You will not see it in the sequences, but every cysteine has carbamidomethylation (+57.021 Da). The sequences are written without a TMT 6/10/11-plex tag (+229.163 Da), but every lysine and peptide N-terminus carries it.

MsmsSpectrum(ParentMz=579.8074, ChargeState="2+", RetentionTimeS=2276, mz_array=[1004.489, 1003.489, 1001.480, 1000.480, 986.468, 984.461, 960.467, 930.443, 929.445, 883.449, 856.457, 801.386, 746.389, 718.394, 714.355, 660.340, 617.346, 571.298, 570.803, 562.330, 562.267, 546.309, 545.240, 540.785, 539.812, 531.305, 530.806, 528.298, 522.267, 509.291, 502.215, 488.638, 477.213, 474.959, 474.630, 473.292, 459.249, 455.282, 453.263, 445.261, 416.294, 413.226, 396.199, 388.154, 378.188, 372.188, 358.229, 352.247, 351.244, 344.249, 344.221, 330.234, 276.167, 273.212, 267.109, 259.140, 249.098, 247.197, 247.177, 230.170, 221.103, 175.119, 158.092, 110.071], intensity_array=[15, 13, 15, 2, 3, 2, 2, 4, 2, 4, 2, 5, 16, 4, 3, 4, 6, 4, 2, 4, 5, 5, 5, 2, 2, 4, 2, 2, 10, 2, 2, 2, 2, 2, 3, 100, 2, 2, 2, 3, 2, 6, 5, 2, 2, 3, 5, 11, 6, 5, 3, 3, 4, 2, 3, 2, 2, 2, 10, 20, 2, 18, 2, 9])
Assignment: QSTAEHTR, 99%
Modified residues: only the fixed ones
Formula: C44[13C]4H80N15[15N]O17
Theoretical neutral mass: 1157.5992 Da
Explained intensity: 32%
Bonds covered: 7 of 7
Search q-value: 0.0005
Precursor neutral mass: 1157.600 Da
Order taken from the database: none
Ion assignments: Imm-H at 110.071, y1-NH3+ at 158.092, y1+ at 175.119, tag ion at 230.170, y2-NH3+ at 259.140, y2+ at 276.167, a1+ at 330.234, b1+ at 358.229, y3-NH3+ at 396.199, y3+ at 413.226, b2+ at 445.261, b3-H2O+ at 528.298, b3+ at 546.309, precursor-H2O++ at 570.803, precursor-NH3++ at 571.298, b4+ at 617.346, y6+ at 714.355, a5+ at 718.394, b5+ at 746.389, y7+ at 801.386, b6+ at 883.449

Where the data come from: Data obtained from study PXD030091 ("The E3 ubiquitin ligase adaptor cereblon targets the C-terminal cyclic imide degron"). Species listed for the study: Homo sapiens and Bos taurus. Conditions of this sample: strain: HEK293T; material: cells. The protease used was trypsin. Acquisition: HCD on Orbitrap Fusion Lumos.